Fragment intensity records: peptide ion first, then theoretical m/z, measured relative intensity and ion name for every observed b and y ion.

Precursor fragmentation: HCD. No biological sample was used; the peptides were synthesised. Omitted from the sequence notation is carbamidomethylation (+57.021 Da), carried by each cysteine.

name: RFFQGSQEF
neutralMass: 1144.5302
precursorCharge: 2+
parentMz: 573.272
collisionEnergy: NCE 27
MZ: [166.0863, 290.1555, 295.1288, 304.1768, 318.6663, 362.1823, 423.1874, 426.2116, 451.2452, 490.7329, 510.2195, 567.2409, 579.3038, 636.3253, 723.3573, 842.3679, 851.4158, 980.4584]
relInt: [682, 47, 109, 68, 69, 68, 32, 32, 210, 281, 13, 22, 560, 322, 492, 11, 999, 845]
ann: ["y1", "b4(2+)", "y2", "b2", "b5(2+)", "b6(2+)", "y3", "b7(2+)", "b3", "b8(2+)", "y4", "y5", "b4", "b5", "b6", "y7", "b7", "b8"]

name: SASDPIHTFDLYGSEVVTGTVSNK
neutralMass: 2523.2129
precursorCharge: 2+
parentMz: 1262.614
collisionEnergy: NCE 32
MZ: [147.1128, 261.1557, 348.1878, 571.2722, 605.3253, 706.3730, 708.3311, 805.4414, 809.3788, 904.5098, 977.4813, 1071.4741, 1082.5497, 1177.6060, 1184.5582, 1340.6692, 1347.6216, 1453.7533, 1816.8964]
relInt: [267, 299, 615, 294, 539, 791, 403, 510, 421, 253, 548, 320, 662, 460, 574, 999, 277, 256, 396]
ann: ["y1", "y2", "y3", "b6", "y6", "y7", "b7", "y8", "b8", "y9", "y18(2+)", "b10", "y20(2+)", "y12", "b11", "y13", "b12", "y14", "y17"]

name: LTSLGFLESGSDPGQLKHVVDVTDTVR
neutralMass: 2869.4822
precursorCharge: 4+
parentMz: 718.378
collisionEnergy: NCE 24
MZ: [175.1190, 215.1390, 296.1585, 302.1711, 375.2350, 415.2551, 452.7404, 472.2766, 490.2620, 555.3090, 570.8040, 591.3097, 593.6514, 619.3450, 622.6620, 623.3231, 634.8515, 641.6692, 656.3459, 670.6799, 689.3688, 690.3781, 691.3936, 713.6941, 732.4291, 751.3887, 783.9335, 800.4116, 805.4050, 819.4187, 832.4600, 857.1134, 861.4716, 886.1241, 889.9734, 904.4734, 919.8066, 933.4894, 934.4811, 962.0002, 1005.5162, 1005.5251, 1070.0375, 1126.5795, 1207.5841]
relInt: [33, 778, 17, 115, 75, 95, 16, 76, 25, 697, 33, 71, 39, 107, 25, 23, 73, 103, 41, 286, 31, 109, 62, 315, 55, 369, 28, 311, 138, 883, 659, 189, 35, 999, 70, 116, 240, 58, 30, 137, 236, 236, 130, 81, 67]
ann: ["y1", "b2", "y5(2+)", "b3", "y3", "b4", "y8(2+)", "b5", "y4", "y15(3+)", "y10(2+)", "y5", "y16(3+)", "b6", "y17(3+)", "b18(3+)", "y11(2+)", "y18(3+)", "b19(3+)", "y19(3+)", "b20(3+)", "y6", "y12(2+)", "y20(3+)", "b7", "y21(3+)", "y14(2+)", "y22(3+)", "y7", "y23(3+)", "y15(2+)", "y24(3+)", "b8", "y25(3+)", "y16(2+)", "y8", "y26(3+)", "y17(2+)", "b18(2+)", "y18(2+)", "y19(2+)", "b10", "y20(2+)", "y21(2+)", "b12"]

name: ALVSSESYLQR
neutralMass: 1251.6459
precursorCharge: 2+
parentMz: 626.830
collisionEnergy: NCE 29
MZ: [175.1190, 185.1284, 284.1969, 303.1775, 371.2289, 416.2616, 441.7194, 485.2354, 534.7697, 579.3250, 666.3569, 674.3356, 795.3995, 882.4316, 969.4636, 1068.5320]
relInt: [54, 500, 97, 45, 37, 48, 6, 6, 22, 70, 212, 5, 145, 331, 999, 387]
ann: ["y1", "b2", "b3", "y2", "b4", "y3", "y7(2+)", "y8(2+)", "y9(2+)", "y4", "y5", "b7", "y6", "y7", "y8", "y9"]

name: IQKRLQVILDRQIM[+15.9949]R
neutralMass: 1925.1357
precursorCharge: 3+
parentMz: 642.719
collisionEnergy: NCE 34
MZ: [175.1190, 242.1499, 360.2027, 433.7822, 490.3242, 526.3460, 682.4302, 700.9058, 746.4595, 767.4886, 803.0016, 876.5193, 1207.7521]
relInt: [999, 287, 320, 198, 143, 115, 137, 110, 82, 122, 458, 95, 370]
ann: ["y1", "b2", "y5(2+)", "b7(2+)", "b8(2+)", "b4", "b11(2+)", "y11(2+)", "b12(2+)", "b6", "b13(2+)", "b14(2+)", "b10"]

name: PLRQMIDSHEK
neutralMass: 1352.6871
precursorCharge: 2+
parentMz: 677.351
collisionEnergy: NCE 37
MZ: [147.1128, 211.1441, 276.1554, 367.2452, 413.2143, 427.7313, 500.2463, 539.7767, 604.2980, 626.3443, 739.4283, 854.4553, 941.4873, 1078.5463, 1207.5889]
relInt: [239, 61, 150, 136, 69, 77, 210, 175, 114, 129, 131, 999, 638, 138, 46]
ann: ["y1", "b2", "y2", "b3", "y3", "b7(2+)", "y4", "b9(2+)", "b10(2+)", "b5", "b6", "b7", "b8", "b9", "b10"]